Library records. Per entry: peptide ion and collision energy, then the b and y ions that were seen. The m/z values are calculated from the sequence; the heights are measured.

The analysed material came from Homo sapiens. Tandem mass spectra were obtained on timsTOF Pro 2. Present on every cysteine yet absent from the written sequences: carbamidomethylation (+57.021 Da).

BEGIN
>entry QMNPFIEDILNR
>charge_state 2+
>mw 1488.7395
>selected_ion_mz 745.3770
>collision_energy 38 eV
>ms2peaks
260.106,760 (b2);
289.162,471 (y2);
374.149,607 (b3);
471.202,119 (b4);
515.330,272 (y4);
618.270,312 (b5);
630.357,443 (y5);
759.400,999 (y6);
860.397,182 (b7);
872.484,715 (y7);
975.424,630 (b8);
1019.552,261 (y8);
1116.605,471 (y9);
1201.592,261 (b10);
1230.648,352 (y10);
1361.688,386 (y11)
END

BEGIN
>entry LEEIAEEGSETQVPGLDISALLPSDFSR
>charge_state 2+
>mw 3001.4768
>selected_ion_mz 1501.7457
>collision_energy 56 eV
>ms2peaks
556.298,414 (b5);
685.340,423 (b6);
708.331,801 (y6);
814.383,999 (b7);
821.415,432 (y7);
1005.536,189 (y9);
1087.479,576 (b10);
1092.568,423 (y10);
1205.652,351 (y11);
1316.585,432 (b12);
1320.679,315 (y12);
1415.654,513 (b13);
1587.838,252 (y15);
1686.906,81 (y16)
END

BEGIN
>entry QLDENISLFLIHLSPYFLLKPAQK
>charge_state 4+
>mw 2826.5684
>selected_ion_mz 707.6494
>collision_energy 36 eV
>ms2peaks
346.208,910 (y3);
357.177,604 (b3);
443.261,524 (y4);
472.800,854 (y8(2+));
486.219,564 (b4);
554.332,790 (y9(2+));
571.356,773 (y5);
600.262,524 (b5);
602.858,765 (y10(2+));
646.374,790 (y11(2+));
684.440,411 (y6);
702.916,628 (y12(2+));
713.346,346 (b6);
771.446,870 (y13(2+));
797.524,387 (y7);
800.378,322 (b7);
827.988,830 (y14(2+));
884.530,653 (y15(2+));
913.463,435 (b8);
942.499,612 (b16(2+));
944.593,322 (y8);
958.064,919 (y16(2+));
1014.606,838 (y17(2+));
1058.122,185 (y18(2+));
1107.656,177 (y9);
1114.664,999 (y19(2+));
1171.685,443 (y20(2+));
1173.615,290 (b10);
1204.709,371 (y10);
1286.699,177 (b11);
1291.741,363 (y11);
1404.825,419 (y12)
END

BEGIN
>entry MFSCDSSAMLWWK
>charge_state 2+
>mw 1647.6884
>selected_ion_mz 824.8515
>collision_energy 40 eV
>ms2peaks
279.116,562 (b2);
333.192,718 (y2);
366.148,640 (b3);
519.271,610 (y3);
632.355,329 (y4);
641.206,347 (b5);
763.396,999 (y5);
834.433,323 (y6);
886.307,54 (b8);
921.465,341 (y7);
1008.497,568 (y8);
1017.347,431 (b9);
1123.524,413 (y9);
1130.432,221 (b10);
1283.555,251 (y10);
1316.511,251 (b11);
1370.587,60 (y11)
END

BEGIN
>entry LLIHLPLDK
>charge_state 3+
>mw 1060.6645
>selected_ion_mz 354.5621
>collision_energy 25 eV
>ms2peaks
239.163,63 (b4(2+));
262.140,781 (y2);
361.713,999 (y6(2+));
375.224,535 (y3);
472.277,985 (y4);
477.318,654 (b4);
585.361,929 (y5);
590.402,577 (b5);
687.455,450 (b6);
722.420,900 (y6)
END

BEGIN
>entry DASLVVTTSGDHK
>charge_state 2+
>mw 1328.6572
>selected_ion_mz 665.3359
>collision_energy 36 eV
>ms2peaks
486.256,999 (b5);
745.348,301 (y7);
844.416,407 (y8);
943.484,264 (y9);
1056.568,48 (y10)
END

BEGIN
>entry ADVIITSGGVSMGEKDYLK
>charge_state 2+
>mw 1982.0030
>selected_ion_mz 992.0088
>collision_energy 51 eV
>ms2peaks
286.140,999 (b3);
399.224,930 (b4);
423.260,623 (y3);
512.308,801 (b5);
613.356,435 (b6);
814.430,583 (b9);
852.446,643 (y7);
1070.519,445 (y9);
1226.609,346 (y11);
1283.630,307 (y12);
1370.662,386 (y13);
1471.710,534 (y14);
1584.794,514 (y15)
END

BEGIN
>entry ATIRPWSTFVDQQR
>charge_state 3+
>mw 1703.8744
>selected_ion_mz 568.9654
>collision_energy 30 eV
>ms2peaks
273.635,558 (y4(2+));
303.178,364 (y2);
396.704,548 (y6(2+));
406.724,519 (b7(2+));
431.236,907 (y3);
442.277,388 (b4);
447.227,325 (y7(2+));
546.263,766 (y4);
645.331,999 (y5);
701.859,247 (b12(2+));
710.360,432 (y11(2+));
725.409,737 (b6);
766.902,306 (y12(2+));
792.400,504 (y6);
812.441,296 (b7);
817.426,572 (y13(2+));
893.448,296 (y7);
913.489,892 (b8);
980.480,407 (y8);
1060.557,572 (b9);
1159.626,53 (b10)
END

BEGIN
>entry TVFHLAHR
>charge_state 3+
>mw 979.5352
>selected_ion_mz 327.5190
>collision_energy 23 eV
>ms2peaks
312.178,531 (y2);
317.183,845 (y5(2+));
383.215,587 (y3);
390.717,859 (y6(2+));
440.251,803 (y7(2+));
485.251,482 (b4);
496.299,678 (y4);
633.358,999 (y5);
780.426,496 (y6)
END

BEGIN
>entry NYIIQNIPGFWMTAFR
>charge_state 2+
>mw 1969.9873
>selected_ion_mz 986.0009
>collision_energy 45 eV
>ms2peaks
278.114,183 (b2);
322.187,301 (y2);
391.198,478 (b3);
393.224,289 (y3);
494.272,198 (y4);
504.282,360 (b4);
625.313,286 (y5);
632.340,265 (b5);
746.383,594 (b6);
811.392,314 (y6);
859.467,710 (b7);
956.520,213 (b8);
958.460,286 (y7);
1015.482,390 (y8);
1112.535,999 (y9);
1160.610,253 (b10);
1225.619,274 (y10);
1339.662,27 (y11);
1467.720,292 (y12);
1580.804,171 (y13);
1693.888,94 (y14)
END

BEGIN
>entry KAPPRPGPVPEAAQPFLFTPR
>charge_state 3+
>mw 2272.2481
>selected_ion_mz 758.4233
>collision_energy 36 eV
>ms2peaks
297.192,196 (b3);
373.219,196 (y3);
439.250,275 (y7(2+));
450.774,319 (b9(2+));
520.288,140 (y4);
563.822,317 (b11(2+));
599.341,265 (b12(2+));
633.372,240 (y5);
634.859,221 (b13(2+));
687.364,277 (y12(2+));
698.888,342 (b14(2+));
747.415,151 (b15(2+));
780.440,182 (y6);
862.462,168 (y16(2+));
877.491,671 (b17(2+));
877.493,531 (y7);
900.541,119 (b9);
951.025,158 (b18(2+));
989.039,172 (y18(2+));
1005.552,207 (y8);
1037.565,999 (y19(2+));
1073.084,352 (y20(2+));
1076.589,198 (y9);
1197.674,175 (b12);
1373.721,105 (y12);
1396.770,151 (b14)
END

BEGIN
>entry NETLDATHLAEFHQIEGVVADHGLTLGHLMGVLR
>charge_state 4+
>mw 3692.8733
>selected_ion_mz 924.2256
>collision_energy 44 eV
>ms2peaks
244.093,703 (b2);
345.140,462 (b3);
444.293,296 (y4);
458.225,458 (b4);
498.295,490 (y9(2+));
548.818,527 (y10(2+));
573.251,324 (b5);
575.333,435 (y5);
605.360,402 (y11(2+));
633.871,675 (y12(2+));
644.289,240 (b6);
688.417,467 (y6);
702.401,578 (y13(2+));
740.347,490 (b13(2+));
759.914,370 (y14(2+));
795.433,490 (y15(2+));
804.376,999 (b14(2+));
825.476,185 (y7);
844.967,532 (y16(2+));
860.918,564 (b15(2+));
882.395,278 (b8);
882.498,768 (y8);
894.501,245 (y17(2+));
923.012,204 (y18(2+));
925.439,634 (b16(2+));
953.950,227 (b17(2+));
987.533,426 (y19(2+));
995.479,190 (b9);
995.582,296 (y9);
1003.484,324 (b18(2+));
1044.075,236 (y20(2+));
1053.019,268 (b19(2+));
1066.516,444 (b10);
1096.630,231 (y10);
1108.104,467 (y21(2+));
1146.051,236 (b21(2+));
1176.634,42 (y22(2+));
1195.559,217 (b11);
1209.714,83 (y11);
1214.580,208 (b22(2+));
1250.168,351 (y23(2+));
1266.735,208 (y12);
1314.689,328 (y24(2+));
1342.627,264 (b12);
1479.686,83 (b13);
1589.858,282 (y15)
END

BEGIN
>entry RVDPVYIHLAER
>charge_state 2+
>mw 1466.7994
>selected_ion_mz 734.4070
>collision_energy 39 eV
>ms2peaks
371.204,999 (b3);
488.283,888 (y4);
567.325,542 (b5);
625.342,814 (y5);
730.388,641 (b6);
738.426,111 (y6);
843.472,654 (b7);
901.489,506 (y7);
980.531,826 (b8);
1097.610,801 (y9);
1164.652,641 (b10)
END